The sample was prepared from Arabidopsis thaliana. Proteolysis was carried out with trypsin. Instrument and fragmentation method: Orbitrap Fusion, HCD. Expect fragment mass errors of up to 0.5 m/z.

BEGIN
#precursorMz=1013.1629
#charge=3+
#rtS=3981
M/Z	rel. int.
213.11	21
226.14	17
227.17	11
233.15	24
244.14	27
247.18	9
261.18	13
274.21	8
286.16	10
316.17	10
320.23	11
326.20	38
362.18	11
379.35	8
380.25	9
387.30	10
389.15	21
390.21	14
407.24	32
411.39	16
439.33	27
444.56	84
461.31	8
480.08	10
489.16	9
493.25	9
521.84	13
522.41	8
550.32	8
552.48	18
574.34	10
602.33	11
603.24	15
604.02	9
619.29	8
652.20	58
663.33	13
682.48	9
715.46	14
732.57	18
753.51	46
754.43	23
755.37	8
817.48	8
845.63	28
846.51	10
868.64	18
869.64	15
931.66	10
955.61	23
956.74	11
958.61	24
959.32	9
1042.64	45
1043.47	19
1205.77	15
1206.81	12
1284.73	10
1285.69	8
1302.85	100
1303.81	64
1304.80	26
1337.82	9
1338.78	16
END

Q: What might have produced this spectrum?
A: DKYPDLIIYTDVALDPYSSDGHDGIVR [0.99]

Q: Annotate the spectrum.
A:
244.14 → b2
274.21 → y2
379.35 → a3
387.30 → y3
407.24 → b3
444.56 → y4
480.08 → b8 2+
521.84 → y10 2+
602.33 → b5-NH3
619.29 → b5
652.20 → y12 2+
715.46 → b6-NH3
732.57 → b6
753.51 → y7
845.63 → b7
846.51 → b7 iso1
868.64 → y8 or b15 2+
955.61 → y9
956.74 → y9 iso1
958.61 → b8
959.32 → y18 2+
1042.64 → y10
1043.47 → y10 iso1
1205.77 → y11
1206.81 → y11 iso1
1284.73 → y12-H2O
1302.85 → y12
1303.81 → y12 iso1
1337.82 → b11